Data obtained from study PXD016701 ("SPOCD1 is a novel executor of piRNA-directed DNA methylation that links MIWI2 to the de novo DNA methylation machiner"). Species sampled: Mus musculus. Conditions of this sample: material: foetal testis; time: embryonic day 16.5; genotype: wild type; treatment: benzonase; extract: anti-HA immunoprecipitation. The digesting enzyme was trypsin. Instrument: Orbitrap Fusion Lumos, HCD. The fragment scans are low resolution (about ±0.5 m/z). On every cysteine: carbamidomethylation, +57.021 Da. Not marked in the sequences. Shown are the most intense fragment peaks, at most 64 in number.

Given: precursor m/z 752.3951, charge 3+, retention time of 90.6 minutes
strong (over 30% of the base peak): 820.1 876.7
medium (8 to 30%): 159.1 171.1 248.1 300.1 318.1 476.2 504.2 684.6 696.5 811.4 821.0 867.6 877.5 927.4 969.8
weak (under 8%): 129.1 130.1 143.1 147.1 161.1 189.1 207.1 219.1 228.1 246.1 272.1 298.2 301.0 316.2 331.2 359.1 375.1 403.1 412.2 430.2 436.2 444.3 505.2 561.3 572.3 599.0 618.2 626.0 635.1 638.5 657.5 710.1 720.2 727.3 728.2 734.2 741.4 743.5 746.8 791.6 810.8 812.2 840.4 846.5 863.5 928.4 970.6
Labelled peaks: y1 (147.1), y2 (248.1), y11++ (684.6), y13++ (791.6), y14++ (820.1), y15++ (876.7), y16++ (969.8), b2 (189.1), b3 (318.1), b4 (504.2), y1-H2O (129.1), y5-NH3 (572.3), y15-H2O++ (867.6), b2-H2O (171.1), b3-H2O (300.1), a2 (161.1), y4 or a4 (476.2), y14-NH3++ or y14-H2O++ (811.4), W immonium (159.1), b4 isotope (505.2)
Match: TSEWIGTIVEQHREILDTK
Match probability: 0.99
Modified residues: none; Matched intensity: 55%; Bond coverage: 8 of 18; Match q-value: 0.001; Protein: 3 beta-hydroxysteroid dehydrogenase/Delta 5-->4-isomerase type 1 (Hsd3b1, P24815); Residues: 353-371; Species: Mus musculus; Measured neutral mass: 2254.163 Da; Residues whose order the peaks leave open: T1-S2, T7-I8, V9-D17